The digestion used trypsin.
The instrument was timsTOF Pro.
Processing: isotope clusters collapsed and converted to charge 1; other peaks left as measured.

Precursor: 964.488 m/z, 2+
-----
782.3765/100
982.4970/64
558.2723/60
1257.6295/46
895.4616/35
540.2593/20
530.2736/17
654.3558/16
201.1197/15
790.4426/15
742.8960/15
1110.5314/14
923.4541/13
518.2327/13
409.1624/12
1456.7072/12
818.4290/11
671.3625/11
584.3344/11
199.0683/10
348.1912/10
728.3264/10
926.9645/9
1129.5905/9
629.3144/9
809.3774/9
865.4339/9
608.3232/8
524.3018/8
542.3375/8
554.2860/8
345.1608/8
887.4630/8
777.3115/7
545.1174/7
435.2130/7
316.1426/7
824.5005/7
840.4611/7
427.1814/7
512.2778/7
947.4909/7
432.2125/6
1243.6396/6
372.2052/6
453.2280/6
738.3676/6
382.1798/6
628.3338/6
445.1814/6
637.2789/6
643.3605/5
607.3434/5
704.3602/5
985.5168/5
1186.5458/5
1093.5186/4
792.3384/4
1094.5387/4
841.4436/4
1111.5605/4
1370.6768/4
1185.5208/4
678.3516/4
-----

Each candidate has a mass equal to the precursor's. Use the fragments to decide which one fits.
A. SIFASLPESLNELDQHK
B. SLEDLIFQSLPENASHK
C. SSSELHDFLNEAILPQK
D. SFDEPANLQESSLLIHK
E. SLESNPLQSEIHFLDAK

Chosen: B (SLEDLIFQSLPENASHK).

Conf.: near certain
Ion assignments: [(782.3765, "y7"), (982.4970, "y9"), (558.2723, "b5"), (1257.6295, "y11"), (895.4616, "y8"), (540.2593, "b5-H2O"), (201.1197, "b2"), (818.4290, "b7"), (671.3625, "b6"), (1129.5905, "b10-NH3"), (629.3144, "y11++"), (427.1814, "b4-H2O"), (1243.6396, "b11"), (1093.5186, "y10-NH3")]